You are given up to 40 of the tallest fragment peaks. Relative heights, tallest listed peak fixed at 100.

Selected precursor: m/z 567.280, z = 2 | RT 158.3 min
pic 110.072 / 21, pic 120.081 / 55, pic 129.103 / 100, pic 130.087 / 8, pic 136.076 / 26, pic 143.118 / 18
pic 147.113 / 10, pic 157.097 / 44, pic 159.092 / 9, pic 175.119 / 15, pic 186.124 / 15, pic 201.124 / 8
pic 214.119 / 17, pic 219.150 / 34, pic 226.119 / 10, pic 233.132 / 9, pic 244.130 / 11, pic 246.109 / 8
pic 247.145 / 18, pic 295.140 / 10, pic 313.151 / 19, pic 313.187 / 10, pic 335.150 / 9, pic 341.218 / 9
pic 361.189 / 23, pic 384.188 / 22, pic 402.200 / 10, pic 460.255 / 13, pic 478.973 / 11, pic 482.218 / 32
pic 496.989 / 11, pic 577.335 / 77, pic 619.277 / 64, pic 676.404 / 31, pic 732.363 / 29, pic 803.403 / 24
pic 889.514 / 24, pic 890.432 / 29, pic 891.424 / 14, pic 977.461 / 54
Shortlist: {"[+43.0058]-ISSALHFC[+57.0215]R": "almost certain, 99%"}
Formula: C48H76N16O14S | Monoisotopic mass: 1132.5448 Da | Backbone bonds with an ion: 8 of 8 | Neutral mass: 1132.545 Da | Order not fixed by the main ion series: none
What each peak is: Imm-H = 110.072, Imm-F = 120.081, a1 = 129.103, b1 = 157.097, y1 = 175.119, b2-H2O = 226.119, b2 = 244.130, int. SSA = 246.109, b3-H2O = 313.151, y2 = 335.150, b4-H2O = 384.188, b4 = 402.200, y3 = 482.218, y4 = 619.277, y5 = 732.363, y6 = 803.403, y7 = 890.432, y8 = 977.461

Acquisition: The specimen is from Homo sapiens. Proteolysis: trypsin. Frag. method: HCD.